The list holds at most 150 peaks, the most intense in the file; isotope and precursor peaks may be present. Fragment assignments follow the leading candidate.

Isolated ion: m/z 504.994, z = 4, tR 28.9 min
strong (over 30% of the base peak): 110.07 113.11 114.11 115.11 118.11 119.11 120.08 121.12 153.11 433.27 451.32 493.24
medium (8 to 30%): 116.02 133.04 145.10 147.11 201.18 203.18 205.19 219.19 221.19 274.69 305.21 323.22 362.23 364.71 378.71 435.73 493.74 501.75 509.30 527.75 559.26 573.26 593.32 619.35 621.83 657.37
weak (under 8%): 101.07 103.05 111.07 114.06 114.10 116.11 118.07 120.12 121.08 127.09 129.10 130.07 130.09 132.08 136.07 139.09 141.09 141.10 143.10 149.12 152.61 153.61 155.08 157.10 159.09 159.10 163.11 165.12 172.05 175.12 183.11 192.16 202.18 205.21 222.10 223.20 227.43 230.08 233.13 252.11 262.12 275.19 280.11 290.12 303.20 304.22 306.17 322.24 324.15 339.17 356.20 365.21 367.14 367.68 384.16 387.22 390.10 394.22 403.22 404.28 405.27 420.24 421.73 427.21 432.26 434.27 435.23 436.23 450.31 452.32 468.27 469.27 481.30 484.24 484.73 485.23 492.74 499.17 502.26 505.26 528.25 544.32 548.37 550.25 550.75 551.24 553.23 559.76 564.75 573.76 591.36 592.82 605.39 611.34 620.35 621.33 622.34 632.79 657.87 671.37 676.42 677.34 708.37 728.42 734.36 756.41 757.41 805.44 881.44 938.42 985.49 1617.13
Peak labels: 451.32 = y1 +K[+304.2054] | 611.34 = y2 +C[+57.0215] | 306.17 = y2(2+) | 433.27 = b1 +[+304.2054]-Q | 619.35 = b2 +W | 756.41 = b3 +H | 378.71 = b3(2+) | 435.73 = b4(2+) +N | 493.24 = b5(2+) +D | 573.26 = b6(2+) +C[+57.0215] | 708.37 = y3-NH3 | 427.21 = b4-NH3(2+) | 484.24 = b5-H2O(2+) | 484.73 = b5-NH3(2+) | 564.75 = b6-NH3(2+) | 405.27 = a1 | 591.36 = a2 | 728.42 = a3 | 367.14 = HND internal | 390.10 = NDC[+57.0215] internal | 101.07 = immonium Q | 110.07 = immonium H | 133.04 = immonium C(cam) | 159.09 = immonium W | 305.21 = cleaved tag | 113.11 = reporter | 114.11 = reporter | 115.11 = reporter | 116.11 = reporter | 118.11 = reporter | 119.11 = reporter | 120.12 = reporter | 121.12 = reporter | 111.07 = immonium H M+1 | 434.27 = b1 M+1 | 436.23 = b4(2+) M+1 | 452.32 = y1 M+1 | 485.23 = b5-NH3(2+) M+1 | 493.74 = b5(2+) M+1 | 573.76 = b6(2+) M+1 | 620.35 = b2 M+1 | 757.41 = b3 M+1
Likeliest peptide: [+304.2054]-QWHNDC[+57.0215]FNC[+57.0215]K[+304.2054]
How sure: very strong
Runners-up: -
Modifications: an iTRAQ 8-plex tag on the N-terminus, carbamidomethylation on C6, carbamidomethylation on C9 and an iTRAQ 8-plex tag on K10; Formula: C73[13C]14H129N25[15N]2O24S2; Explained intensity: 48%; Cleavages seen: 8 of 9; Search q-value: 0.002; Observed mass: 2015.947 Da

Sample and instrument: Species: Capra hircus. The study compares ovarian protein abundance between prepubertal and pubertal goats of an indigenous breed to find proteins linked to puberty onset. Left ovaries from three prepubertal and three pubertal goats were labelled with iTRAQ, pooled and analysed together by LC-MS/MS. The sample: strain: Anhui white goat; material: ovary; itraq mix: prepubertal and pubertal ovaries. Proteolysis: trypsin. Spectrometer: Q Exactive HF.